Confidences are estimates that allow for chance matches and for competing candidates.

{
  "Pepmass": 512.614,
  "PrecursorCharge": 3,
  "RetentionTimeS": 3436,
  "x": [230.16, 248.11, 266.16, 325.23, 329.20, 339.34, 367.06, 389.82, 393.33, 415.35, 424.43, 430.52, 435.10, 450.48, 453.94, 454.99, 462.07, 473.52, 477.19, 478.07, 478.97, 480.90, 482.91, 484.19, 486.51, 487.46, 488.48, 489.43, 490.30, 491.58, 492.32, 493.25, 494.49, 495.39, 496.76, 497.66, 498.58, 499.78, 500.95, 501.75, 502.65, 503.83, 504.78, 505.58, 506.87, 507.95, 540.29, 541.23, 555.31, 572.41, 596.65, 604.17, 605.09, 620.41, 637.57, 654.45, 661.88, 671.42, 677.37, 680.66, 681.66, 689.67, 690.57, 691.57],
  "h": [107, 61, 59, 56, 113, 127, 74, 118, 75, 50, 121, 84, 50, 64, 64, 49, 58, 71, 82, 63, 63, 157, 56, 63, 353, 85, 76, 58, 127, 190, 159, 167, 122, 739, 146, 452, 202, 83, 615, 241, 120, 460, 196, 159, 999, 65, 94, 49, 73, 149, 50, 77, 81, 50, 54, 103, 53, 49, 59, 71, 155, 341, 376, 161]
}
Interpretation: [+229.1629]-YFHTSVSRPGR (almost certain)
Modifications: a TMT 6/10/11-plex tag on the N-terminus; Matched intensity: 23%; Cleavages seen: 8 of 10; Protein: HLA class I histocompatibility antigen, alpha chain E (HLA-E, P13747); Taxon: Homo sapiens; Neutral mass: 1534.820 Da
Fragment annotation: 506.87 [parent-H2O(3+)]; 681.66 [b10(2+)]; 572.41 [y5 or y10(2+)]; 339.34 [b3(2+)]; 424.43 [b5-H2O(2+)]; 389.82 [b4(2+)]; 329.20 [y3]; 540.29 [b2]; 430.52 [y8(2+)]; 393.33 [b1]; 677.37 [b3]; 482.91 [b6(2+)]; 671.42 [y6]

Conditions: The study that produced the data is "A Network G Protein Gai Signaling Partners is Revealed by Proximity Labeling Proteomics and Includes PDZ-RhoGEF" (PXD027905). Sample source (organism): Homo sapiens. The peptides result from digestion with trypsin. Mass spectrometer Orbitrap Fusion, fragmentation CID. Fragment tolerance: 0.5 m/z.